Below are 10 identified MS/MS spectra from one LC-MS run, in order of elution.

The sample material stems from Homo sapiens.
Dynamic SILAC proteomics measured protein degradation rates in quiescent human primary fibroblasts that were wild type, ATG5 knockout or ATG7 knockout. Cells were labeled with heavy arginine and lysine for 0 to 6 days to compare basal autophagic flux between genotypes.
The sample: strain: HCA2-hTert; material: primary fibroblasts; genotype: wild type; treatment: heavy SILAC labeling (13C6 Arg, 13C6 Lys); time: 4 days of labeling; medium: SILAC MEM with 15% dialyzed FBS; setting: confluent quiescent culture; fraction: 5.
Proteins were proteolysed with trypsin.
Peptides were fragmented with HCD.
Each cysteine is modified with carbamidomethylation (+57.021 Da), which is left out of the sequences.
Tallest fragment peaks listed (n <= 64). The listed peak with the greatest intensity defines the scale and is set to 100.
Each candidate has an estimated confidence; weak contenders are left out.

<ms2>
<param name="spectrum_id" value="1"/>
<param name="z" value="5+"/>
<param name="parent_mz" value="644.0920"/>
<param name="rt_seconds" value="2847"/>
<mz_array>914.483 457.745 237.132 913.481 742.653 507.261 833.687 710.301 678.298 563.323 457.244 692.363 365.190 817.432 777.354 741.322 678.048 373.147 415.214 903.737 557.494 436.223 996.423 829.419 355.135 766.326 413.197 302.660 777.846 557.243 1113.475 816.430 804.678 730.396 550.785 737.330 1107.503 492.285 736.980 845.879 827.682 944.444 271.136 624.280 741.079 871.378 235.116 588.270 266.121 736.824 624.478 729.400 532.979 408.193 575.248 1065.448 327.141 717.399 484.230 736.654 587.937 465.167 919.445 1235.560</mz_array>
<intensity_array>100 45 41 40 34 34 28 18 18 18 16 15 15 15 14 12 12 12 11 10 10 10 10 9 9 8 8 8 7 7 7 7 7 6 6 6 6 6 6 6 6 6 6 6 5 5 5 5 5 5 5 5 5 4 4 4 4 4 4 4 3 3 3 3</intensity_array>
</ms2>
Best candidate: VHQAAPLSDAPHDDAHGNFQYDHEAFLGR at M+1 - 90%
Theoretical neutral mass: 3214.4605 Da
Protein: Reticulocalbin-3 (RCN3, Q96D15)
Residues: 34-62
Taxon: Homo sapiens
Order not shown by the fragments: V1-H2, G17-F19, F26-R29
Peak annotations:
235.116: internal PH
237.132: b2
266.121: internal HQ
271.136: internal QAA
302.660: b6++
365.190: b3
408.193: internal HQAA
413.197: internal PLSD
415.214: y7++
436.223: b4
465.167: internal PHDD
492.285: y4
507.261: b5
563.323: y5
587.937: y15+++
588.270: y15+++ isotope
692.363: y6
710.301: y18+++
717.399: b7
742.653: y19+++
766.326: y20+++
777.354: y13++
804.678: y21+++
829.419: y7
833.687: y22+++
845.879: y14++
871.378: y23+++
903.737: y24+++
919.445: b9
944.444: y8
996.423: y17++
1107.503: y9
1113.475: y19++
1235.560: y10

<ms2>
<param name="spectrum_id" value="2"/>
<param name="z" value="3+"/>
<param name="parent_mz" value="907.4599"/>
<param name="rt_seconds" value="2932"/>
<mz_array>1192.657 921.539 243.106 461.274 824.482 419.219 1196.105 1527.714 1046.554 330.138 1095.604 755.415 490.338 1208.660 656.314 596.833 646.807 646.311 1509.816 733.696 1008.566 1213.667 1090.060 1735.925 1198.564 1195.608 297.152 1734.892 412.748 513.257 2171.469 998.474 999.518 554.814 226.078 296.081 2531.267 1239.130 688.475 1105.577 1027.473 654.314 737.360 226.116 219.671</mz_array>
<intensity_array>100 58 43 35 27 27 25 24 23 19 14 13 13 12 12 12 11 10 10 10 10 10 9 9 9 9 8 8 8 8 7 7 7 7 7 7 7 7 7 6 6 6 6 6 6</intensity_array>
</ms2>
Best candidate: NQSPTEAEKPASSSLPSSPPPQLLTR at M+1 - 90%
Theoretical neutral mass: 2718.3824 Da
Protein: Nuclear pore complex protein Nup88 (NUP88, Q99567)
Residues: 33-58
Taxon: Homo sapiens
Order not shown by the fragments: N1-Q2, P4-L15, P20-R26
Peak annotations:
226.078: b2-NH3
226.116: internal PQ
243.106: b2
330.138: b3
412.748: y7++
461.274: y8++
596.833: y11++
656.314: internal PTEAEK
824.482: y7
921.539: y8
1008.566: y9
1095.604: y10
1192.657: y11
1195.608: y23++
1196.105: y23++ isotope
1239.130: y24++
1527.714: b15

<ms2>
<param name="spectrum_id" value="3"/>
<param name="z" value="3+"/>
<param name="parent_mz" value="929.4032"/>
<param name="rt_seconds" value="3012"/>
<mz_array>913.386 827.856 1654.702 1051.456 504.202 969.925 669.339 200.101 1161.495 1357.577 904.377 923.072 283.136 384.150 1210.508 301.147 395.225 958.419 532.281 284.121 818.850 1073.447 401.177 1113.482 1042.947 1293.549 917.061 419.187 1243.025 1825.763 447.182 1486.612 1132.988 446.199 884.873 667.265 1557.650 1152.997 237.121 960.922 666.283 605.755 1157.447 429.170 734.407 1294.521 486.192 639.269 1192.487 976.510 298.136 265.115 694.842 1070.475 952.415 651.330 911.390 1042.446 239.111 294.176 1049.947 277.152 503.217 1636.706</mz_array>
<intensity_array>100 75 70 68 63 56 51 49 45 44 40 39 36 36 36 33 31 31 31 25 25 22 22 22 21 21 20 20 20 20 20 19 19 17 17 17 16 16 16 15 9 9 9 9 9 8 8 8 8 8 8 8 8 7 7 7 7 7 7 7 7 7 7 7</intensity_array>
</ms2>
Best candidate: QATYGYYLGNPAEFHDSSDHHTFK at M+1 - 90%
Theoretical neutral mass: 2784.2205 Da
Protein: Reticulocalbin-1 (RCN1, Q15293)
Residues: 142-165
Taxon: Homo sapiens
Order not shown by the fragments: Q1-A2, S17-D19, F23-K24
Peak annotations:
200.101: b2
237.121: internal TY-CO
239.111: internal HT
265.115: internal TY
277.152: y2-NH3
283.136: b3-H2O
284.121: b3-NH3
294.176: y2
298.136: internal PAE
301.147: b3
384.150: internal YGY
395.225: y3
446.199: b4-H2O
447.182: b4-NH3
503.217: b5-H2O
504.202: b5-NH3
532.281: y4
605.755: y10++
651.330: y5-H2O
666.283: b6-H2O
667.265: b6-NH3
669.339: y5
818.850: y14-H2O++
827.856: y14++
884.873: y15++
904.377: y16-H2O++
913.386: y16++
923.072: parent-H2O+++
958.419: y8
960.922: y17-H2O++
969.925: y17++
1042.446: y18-H2O++
1042.947: y18-NH3++
1051.456: y18++
1073.447: y9
1113.482: b10-H2O
1132.988: y19++
1152.997: y20-NH3++
1161.495: y20++
1192.487: y10-H2O
1210.508: y10
1243.025: y21++
1293.549: y22++
1357.577: y11
1486.612: y12
1557.650: y13
1636.706: y14-H2O
1654.702: y14
1825.763: y16

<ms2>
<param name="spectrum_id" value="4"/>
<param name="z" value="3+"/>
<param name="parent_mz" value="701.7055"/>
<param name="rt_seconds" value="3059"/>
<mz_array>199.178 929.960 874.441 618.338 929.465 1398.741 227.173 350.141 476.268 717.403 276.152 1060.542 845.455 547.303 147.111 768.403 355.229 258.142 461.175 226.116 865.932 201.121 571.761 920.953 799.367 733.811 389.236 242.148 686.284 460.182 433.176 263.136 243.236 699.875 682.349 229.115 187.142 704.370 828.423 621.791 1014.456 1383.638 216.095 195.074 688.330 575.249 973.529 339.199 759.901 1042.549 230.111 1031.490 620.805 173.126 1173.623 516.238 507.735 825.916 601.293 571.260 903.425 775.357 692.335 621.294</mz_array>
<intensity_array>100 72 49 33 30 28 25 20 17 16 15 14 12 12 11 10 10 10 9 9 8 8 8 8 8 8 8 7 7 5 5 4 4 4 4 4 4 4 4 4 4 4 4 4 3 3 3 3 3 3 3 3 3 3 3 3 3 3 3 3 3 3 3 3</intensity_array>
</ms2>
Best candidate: LIQPDHPQISQQVAASLEK at M+1 - 90%
Theoretical neutral mass: 2101.1168 Da
Protein: Probable E3 ubiquitin-protein ligase HERC4 (HERC4, Q5GLZ8)
Residues: 470-488
Taxon: Homo sapiens
Order not shown by the fragments: P7-Q8, S10-Q11
Peak annotations:
147.111: y1
173.126: internal IS-CO
199.178: a2
201.121: internal IS
216.095: internal SQ
226.116: internal QP
227.173: b2
230.111: internal AAS
242.148: internal IQ
258.142: y2-H2O
276.152: y2
339.199: internal IQP
350.141: internal PDH
355.229: b3
389.236: y3
476.268: y4
547.303: y5
575.249: internal PDHPQ
618.338: y6
688.330: internal PDHPQI
699.875: y13++
704.370: b6
717.403: y7
768.403: y14++
825.916: y15++
845.455: y8
865.932: y16-NH3++
874.441: y16++
929.465: y17-H2O++
929.960: y17-NH3++
1042.549: b9
1060.542: y10
1173.623: y11
1398.741: y13

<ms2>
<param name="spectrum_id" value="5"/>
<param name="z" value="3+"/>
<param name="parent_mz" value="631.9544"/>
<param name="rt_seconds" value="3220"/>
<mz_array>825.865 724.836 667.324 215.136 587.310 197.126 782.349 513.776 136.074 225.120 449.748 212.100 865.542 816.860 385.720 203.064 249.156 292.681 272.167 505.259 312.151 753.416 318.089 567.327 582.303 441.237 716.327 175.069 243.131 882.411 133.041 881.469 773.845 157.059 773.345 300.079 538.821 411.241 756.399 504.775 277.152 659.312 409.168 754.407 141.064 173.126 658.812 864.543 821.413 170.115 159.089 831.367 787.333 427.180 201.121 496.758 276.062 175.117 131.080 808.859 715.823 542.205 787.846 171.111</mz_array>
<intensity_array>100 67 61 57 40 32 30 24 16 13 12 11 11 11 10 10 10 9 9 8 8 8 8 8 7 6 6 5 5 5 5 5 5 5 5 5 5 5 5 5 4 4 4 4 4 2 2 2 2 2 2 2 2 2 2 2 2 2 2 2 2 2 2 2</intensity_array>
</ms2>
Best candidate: ELSDDCFQQWGVRPR at M+1 - 90%
Theoretical neutral mass: 1891.8635 Da
Protein: Lysosomal Pro-X carboxypeptidase (PRCP, P42785)
Residues: 389-403
Taxon: Homo sapiens
Order not shown by the fragments: G11-R13
Peak annotations:
133.041: Imm-C(cam)
159.089: Imm-W
173.126: internal LS-CO
175.069: internal SD-CO
175.117: y1
201.121: internal LS
203.064: internal SD
215.136: a2
225.120: b2-H2O
243.131: b2
272.167: y2
276.062: internal DC
292.681: y5++
300.079: internal SDD-H2O
312.151: b3-H2O
318.089: internal SDD
385.720: y6++
411.241: y3-NH3
427.180: b4-H2O
441.237: y7-NH3++
449.748: y7++
505.259: y8-NH3++
513.776: y8++
542.205: b5-H2O
567.327: y5-NH3
587.310: y9++
658.812: y10-NH3++
659.312: y10-NH3++ isotope
667.324: y10++
716.327: y11-NH3++
724.836: y11++
773.345: y12-H2O++
773.845: y12-H2O++ isotope
782.349: y12++
816.860: y13-H2O++
825.865: y13++
881.469: y7-NH3
882.411: y14++

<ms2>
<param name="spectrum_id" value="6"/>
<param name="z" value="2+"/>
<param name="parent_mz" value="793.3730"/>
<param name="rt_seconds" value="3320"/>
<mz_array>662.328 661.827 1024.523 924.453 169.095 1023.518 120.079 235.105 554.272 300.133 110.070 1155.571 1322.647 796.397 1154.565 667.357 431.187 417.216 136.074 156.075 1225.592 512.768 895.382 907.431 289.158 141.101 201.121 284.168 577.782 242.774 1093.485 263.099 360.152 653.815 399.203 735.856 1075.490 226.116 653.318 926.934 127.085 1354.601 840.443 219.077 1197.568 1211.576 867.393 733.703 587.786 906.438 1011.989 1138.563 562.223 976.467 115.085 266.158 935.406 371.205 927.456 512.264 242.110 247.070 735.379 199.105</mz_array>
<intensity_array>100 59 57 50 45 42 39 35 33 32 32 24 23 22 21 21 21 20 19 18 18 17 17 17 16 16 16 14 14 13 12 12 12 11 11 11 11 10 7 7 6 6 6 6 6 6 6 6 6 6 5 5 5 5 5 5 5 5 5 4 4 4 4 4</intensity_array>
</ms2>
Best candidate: DFPAMVQELHQGGR at M+1 - 90%
Theoretical neutral mass: 1583.7515 Da
Protein: Lysosomal alpha-glucosidase (GAA, P10253)
Residues: 423-436
Taxon: Homo sapiens
Order not shown by the fragments: D1-F2, G12-R14
Peak annotations:
110.070: Imm-H
120.079: Imm-F
141.101: internal PA-CO
169.095: internal PA
235.105: a2
263.099: b2
289.158: y3
300.133: internal PAM
360.152: b3
399.203: y4-H2O
417.216: y4
431.187: b4
512.264: y9++
512.768: y9++ isotope
554.272: y5
562.223: b5
577.782: y10++
653.318: y12-NH3++
653.815: y12-NH3++ isotope
661.827: y12++
662.328: y12++ isotope
667.357: y6
796.397: y7
906.438: y8-H2O
907.431: y8-NH3
924.453: y8
1023.518: y9
1024.523: y9 isotope
1154.565: y10
1155.571: y10 isotope
1225.592: y11
1322.647: y12

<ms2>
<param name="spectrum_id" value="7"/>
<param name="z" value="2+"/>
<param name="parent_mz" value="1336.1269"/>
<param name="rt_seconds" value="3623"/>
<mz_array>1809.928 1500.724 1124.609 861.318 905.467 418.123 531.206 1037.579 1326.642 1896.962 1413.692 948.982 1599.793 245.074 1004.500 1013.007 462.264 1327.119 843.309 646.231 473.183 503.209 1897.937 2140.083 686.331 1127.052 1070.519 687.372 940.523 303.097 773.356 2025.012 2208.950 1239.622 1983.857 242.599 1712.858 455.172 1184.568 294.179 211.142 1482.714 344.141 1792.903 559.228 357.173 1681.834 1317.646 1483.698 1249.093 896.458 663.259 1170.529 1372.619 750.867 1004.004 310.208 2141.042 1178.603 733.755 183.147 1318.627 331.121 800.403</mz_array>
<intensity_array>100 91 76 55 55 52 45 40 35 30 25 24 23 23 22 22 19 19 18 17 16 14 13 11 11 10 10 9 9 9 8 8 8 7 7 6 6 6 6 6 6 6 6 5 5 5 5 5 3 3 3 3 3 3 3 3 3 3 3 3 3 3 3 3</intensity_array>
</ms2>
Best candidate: [+43.0058]-MEDLDQSPLVSSSDSPPRPQPAFK - 99%
Theoretical neutral mass: 2670.2595 Da
Protein: Reticulon-4 (RTN4, Q9NQC3)
Residues: 1-24
Taxon: Homo sapiens
Order not shown by the fragments: P17-R18, P19-Q20, P21-A22, F23-K24
Peak annotations:
183.147: internal PL-CO
211.142: internal PL
245.074: internal ED
294.179: y2
310.208: internal PLV
331.121: internal DQS
344.141: internal DLD
357.173: internal LDQ
462.264: y4
473.183: internal EDLD
687.372: y6
750.867: y14++
800.403: y15++
896.458: y17-H2O++
905.467: y17++
940.523: y8
948.982: y18++
1004.004: y19-H2O++
1004.500: y19-NH3++
1013.007: y19++
1037.579: y9
1070.519: y20++
1124.609: y10
1127.052: y21++
1184.568: y22++
1239.622: y11
1249.093: y23++
1327.119: parent-H2O++
1413.692: y13
1482.714: y14-H2O
1483.698: y14-NH3
1500.724: y14
1599.793: y15
1712.858: y16
1792.903: y17-NH3
1809.928: y17
1896.962: y18
2025.012: y19

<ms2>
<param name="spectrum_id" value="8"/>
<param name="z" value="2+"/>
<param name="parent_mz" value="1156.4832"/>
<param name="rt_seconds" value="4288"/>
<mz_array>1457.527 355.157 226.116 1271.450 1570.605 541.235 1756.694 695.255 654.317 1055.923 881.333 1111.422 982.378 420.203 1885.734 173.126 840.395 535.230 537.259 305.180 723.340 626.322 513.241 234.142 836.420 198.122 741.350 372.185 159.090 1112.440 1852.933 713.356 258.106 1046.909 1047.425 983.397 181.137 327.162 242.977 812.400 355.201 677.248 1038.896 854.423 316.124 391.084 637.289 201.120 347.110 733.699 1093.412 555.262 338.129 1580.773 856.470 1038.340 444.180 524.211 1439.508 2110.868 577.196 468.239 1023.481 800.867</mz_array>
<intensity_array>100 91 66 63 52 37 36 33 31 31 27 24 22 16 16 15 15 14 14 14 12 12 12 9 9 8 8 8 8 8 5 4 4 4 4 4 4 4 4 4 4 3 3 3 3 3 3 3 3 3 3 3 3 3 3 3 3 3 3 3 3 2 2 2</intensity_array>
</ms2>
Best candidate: SLPQEWLWCETWCDDASK at M+1 - 90%
Theoretical neutral mass: 2309.9722 Da
Protein: UDP-glucose:glycoprotein glucosyltransferase 1 (UGGT1, Q9NYU2)
Residues: 1467-1484
Taxon: Homo sapiens
Order not shown by the fragments: S1-L2, P3-Q4, S17-K18
Peak annotations:
159.090: Imm-W
173.126: a2
198.122: internal PQ-CO
201.120: b2
226.116: internal PQ
234.142: y2
258.106: internal QE
305.180: y3
316.124: internal EW
347.110: internal WC
355.157: internal PQE
391.084: internal CDD
420.203: y4
444.180: internal QEW
468.239: internal LPQE
535.230: y5
537.259: b5-H2O
541.235: internal PQEW
555.262: b5
577.196: internal WCET
654.317: internal PQEWL
677.248: y6-H2O
695.255: y6
713.356: a6
723.340: b6-H2O
741.350: b6
836.420: b7-H2O
840.395: internal PQEWLW
854.423: b7
881.333: y7
982.378: y8
1023.481: b8-NH3
1046.909: y16-H2O++
1055.923: y16++
1093.412: y9-H2O
1111.422: y9
1271.450: y10
1439.508: y11-H2O
1457.527: y11
1570.605: y12
1756.694: y13
1885.734: y14

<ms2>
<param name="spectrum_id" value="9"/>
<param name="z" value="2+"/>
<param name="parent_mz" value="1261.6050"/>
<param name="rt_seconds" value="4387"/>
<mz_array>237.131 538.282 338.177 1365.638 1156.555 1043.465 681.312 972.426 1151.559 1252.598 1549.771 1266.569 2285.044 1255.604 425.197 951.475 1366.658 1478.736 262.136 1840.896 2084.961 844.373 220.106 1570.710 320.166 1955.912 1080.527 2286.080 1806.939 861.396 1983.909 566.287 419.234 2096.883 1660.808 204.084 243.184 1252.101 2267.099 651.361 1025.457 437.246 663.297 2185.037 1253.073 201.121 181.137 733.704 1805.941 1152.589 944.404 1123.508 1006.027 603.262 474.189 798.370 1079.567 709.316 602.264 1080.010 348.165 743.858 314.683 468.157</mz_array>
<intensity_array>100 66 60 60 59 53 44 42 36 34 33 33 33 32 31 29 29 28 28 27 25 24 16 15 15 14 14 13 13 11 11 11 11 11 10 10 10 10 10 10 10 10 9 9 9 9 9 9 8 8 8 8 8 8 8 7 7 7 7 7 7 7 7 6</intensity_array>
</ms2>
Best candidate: VHTVEDYQAIVDAEWNILYDK at M+1 - 90%
Theoretical neutral mass: 2520.2173 Da
Protein: T-complex protein 1 subunit eta (CCT7, Q99832)
Residues: 257-277
Taxon: Homo sapiens
Order not shown by the fragments: V1-H2, W15-N16, D20-K21
Peak annotations:
201.121: internal TV
237.131: b2
262.136: y2
320.166: b3-H2O
338.177: b3
419.234: b4-H2O
425.197: y3
437.246: b4
538.282: y4
566.287: b5
651.361: y5
663.297: b6-H2O
681.312: b6
844.373: b7
951.475: y7
972.426: b8
1025.457: b9-H2O
1043.465: b9
1080.527: y8
1151.559: y9
1156.555: b10
1252.101: parent-H2O++
1252.598: parent-NH3++
1255.604: b11
1266.569: y10
1365.638: y11
1478.736: y12
1549.771: y13
1570.710: b14
1660.808: y14-NH3
1840.896: y15
1955.912: y16
1983.909: b17
2084.961: y17
2285.044: y19

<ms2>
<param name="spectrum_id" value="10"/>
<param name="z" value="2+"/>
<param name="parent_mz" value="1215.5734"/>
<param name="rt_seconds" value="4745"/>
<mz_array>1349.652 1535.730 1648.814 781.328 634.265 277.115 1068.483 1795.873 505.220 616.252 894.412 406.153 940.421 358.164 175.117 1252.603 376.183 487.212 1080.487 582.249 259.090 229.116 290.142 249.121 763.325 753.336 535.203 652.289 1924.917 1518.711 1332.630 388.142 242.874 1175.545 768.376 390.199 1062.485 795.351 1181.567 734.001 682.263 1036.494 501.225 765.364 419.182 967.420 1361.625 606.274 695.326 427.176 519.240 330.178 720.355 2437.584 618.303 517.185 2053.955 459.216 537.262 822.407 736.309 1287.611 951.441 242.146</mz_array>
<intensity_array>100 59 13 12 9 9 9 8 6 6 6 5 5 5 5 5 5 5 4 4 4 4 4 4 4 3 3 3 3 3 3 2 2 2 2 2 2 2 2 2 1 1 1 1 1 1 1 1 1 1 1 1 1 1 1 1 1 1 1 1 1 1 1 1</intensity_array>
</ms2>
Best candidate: EFVEEFIWPAIQSSALYEDR at M+1 - 90%
Theoretical neutral mass: 2428.1587 Da
Protein: Argininosuccinate synthase (ASS1, P00966)
Residues: 67-86
Taxon: Homo sapiens
Order not shown by the fragments: E1-F2, S13-A15
Peak annotations:
175.117: y1
229.116: internal VE
242.146: internal IQ
249.121: a2
259.090: internal EE
277.115: b2
290.142: y2
376.183: b3
388.142: internal EEF-H2O
390.199: internal EFI
406.153: internal EEF
419.182: y3
487.212: b4-H2O
505.220: b4
519.240: internal EEFI
582.249: y4
616.252: b5-H2O
634.265: b5
695.326: y5
753.336: a6
763.325: b6-H2O
768.376: y13++
781.328: b6
894.412: b7
940.421: y8
1062.485: b8-H2O
1068.483: y9
1080.487: b8
1181.567: y10
1252.603: y11
1332.630: y12-NH3
1349.652: y12
1518.711: y13-NH3
1535.730: y13
1648.814: y14
1795.873: y15
1924.917: y16
2053.955: y17